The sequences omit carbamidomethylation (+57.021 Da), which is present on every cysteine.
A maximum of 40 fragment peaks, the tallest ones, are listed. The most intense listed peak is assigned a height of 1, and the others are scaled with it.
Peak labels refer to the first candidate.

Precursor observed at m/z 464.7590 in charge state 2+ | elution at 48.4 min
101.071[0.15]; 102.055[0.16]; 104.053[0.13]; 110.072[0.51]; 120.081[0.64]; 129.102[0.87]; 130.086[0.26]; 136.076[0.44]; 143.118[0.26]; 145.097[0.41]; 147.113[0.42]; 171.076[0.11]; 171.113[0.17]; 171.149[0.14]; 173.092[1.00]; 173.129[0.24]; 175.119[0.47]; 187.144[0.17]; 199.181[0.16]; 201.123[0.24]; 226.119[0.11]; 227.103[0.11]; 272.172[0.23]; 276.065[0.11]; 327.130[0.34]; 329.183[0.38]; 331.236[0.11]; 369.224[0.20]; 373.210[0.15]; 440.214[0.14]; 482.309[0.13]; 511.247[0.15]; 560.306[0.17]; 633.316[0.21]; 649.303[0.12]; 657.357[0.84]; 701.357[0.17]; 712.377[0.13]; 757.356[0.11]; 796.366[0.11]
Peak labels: 147.113 = y1, 331.236 = y3, 560.306 = y6, 657.357 = y7, 329.183 = y7++, 173.092 = b2, 129.102 = y1-H2O, 130.086 = y1-NH3, 201.123 = y2-NH3, 145.097 = a2, 327.130 = internal-PGGD, 440.214 = internal-PGGDL
Suggested sequence: TAVPGGDLAK
Posterior probability: 99%
Molecular formula: C40H69N11O14
Explained intensity: 47%
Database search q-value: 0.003
Protein: Tubulin alpha chain (DPMN_109679, A0A9D4QME7)
Cleavage: one end was not made by the enzyme
Stretches of unproven order: T1-A2, G5-D7, L8-A9

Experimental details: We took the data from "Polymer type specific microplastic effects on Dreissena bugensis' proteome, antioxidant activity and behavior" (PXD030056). Source organism: Dreissena rostriformis bugensis. The sample: material: digestive gland. Proteins were proteolysed with trypsin. Mass spectrometer used: Q Exactive HF-X.